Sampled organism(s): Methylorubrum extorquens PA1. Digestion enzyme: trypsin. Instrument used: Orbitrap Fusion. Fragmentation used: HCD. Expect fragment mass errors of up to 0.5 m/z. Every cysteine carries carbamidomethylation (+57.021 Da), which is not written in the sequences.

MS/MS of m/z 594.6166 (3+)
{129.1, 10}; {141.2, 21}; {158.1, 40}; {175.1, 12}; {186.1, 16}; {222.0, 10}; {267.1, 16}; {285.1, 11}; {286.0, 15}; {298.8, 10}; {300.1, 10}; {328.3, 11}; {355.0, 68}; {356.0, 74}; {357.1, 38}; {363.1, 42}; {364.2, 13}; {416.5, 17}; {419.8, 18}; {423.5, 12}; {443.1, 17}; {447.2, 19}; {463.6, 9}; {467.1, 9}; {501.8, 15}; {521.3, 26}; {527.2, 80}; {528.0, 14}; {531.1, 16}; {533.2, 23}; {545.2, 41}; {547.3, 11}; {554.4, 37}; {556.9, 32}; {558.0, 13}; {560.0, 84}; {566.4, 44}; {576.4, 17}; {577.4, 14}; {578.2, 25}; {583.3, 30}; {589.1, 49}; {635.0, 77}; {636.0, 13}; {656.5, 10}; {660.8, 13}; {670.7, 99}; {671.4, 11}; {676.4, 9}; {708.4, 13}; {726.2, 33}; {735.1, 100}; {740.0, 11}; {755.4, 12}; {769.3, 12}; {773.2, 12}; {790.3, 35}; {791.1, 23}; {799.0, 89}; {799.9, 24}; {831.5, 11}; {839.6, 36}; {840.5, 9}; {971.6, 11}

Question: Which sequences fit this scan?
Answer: NAQEAHEAVRPTDMGR - confident, 99%

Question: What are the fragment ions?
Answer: 175.1 is y1, 363.1 is y3, 676.4 is y6, 501.8 is y9++, 566.4 is y10++, 635.0 is y11++, 670.7 is y12++, 735.1 is y13++, 799.0 is y14++, 533.2 is y14+++, 556.9 is y15+++, 186.1 is b2, 443.1 is b4, 158.1 is a2, 364.2 is y3 isotope

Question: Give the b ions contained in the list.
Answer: b2 and b4.

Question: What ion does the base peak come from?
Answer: The ion at m/z 735.1 is y13++, corresponding to the last 13 residues (EAHEAVRPTDMGR), charge 2+.

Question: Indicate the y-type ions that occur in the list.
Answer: y1, y3, y6, y9, y10, y11, y12, y13, y14 and y15.